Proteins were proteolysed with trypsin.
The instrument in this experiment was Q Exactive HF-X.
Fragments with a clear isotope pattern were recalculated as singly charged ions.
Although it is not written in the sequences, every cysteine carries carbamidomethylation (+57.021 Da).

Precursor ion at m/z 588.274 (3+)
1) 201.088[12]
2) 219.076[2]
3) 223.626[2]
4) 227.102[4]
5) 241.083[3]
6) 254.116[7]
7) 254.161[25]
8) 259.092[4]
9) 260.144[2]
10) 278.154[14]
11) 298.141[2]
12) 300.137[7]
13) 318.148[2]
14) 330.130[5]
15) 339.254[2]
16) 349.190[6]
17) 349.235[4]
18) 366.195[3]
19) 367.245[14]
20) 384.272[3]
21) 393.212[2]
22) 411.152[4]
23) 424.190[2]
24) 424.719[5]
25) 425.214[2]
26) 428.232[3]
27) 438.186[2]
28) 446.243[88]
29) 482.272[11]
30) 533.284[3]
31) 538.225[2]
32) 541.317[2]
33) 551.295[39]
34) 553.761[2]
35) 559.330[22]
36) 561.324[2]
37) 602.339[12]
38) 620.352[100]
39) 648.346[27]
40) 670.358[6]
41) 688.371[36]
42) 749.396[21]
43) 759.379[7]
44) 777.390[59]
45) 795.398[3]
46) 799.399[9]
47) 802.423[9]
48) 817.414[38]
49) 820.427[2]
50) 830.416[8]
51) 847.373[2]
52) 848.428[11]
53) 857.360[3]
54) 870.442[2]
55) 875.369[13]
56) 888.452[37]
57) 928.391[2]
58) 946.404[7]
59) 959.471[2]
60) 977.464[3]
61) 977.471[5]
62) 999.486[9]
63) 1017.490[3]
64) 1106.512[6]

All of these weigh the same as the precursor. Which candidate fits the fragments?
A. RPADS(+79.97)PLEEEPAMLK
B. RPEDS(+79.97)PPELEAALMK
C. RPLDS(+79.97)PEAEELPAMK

The answer is C.

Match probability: 0.99
Fragment annotation:
ion	m/z
y4	446.243
b7-H3PO4	777.390
b5-H3PO4	551.295
y7	817.414
y8	888.452
y6	688.371
b6-H3PO4	648.346
b2	254.161
y5	559.330
y2	278.154
b3	367.245
b7	875.369
internal EA	201.088
b8-H3PO4	848.428
b4	482.272
y9-H2O	999.486
y7-H2O	799.399
b8	946.404
internal PAM	300.137
b10-H3PO4	1106.512
y3	349.190
y6-H2O	670.358
internal EAE	330.130
b9-H3PO4	977.471
b8-H3PO4(2+)	424.719
internal PE	227.102
b3-H2O	349.235
internal EE	259.092
y9	1017.490
b7-H2O	857.360
y4-H2O	428.232
internal EE-H2O	241.083
b8-H2O	928.391
b9(2+)	538.225
y4(2+)	223.626
y2-H2O	260.144
internal PEA	298.141
y8-H2O	870.442
b7(2+)	438.186
b10-H3PO4(2+)	553.761
a3	339.254
a7	847.373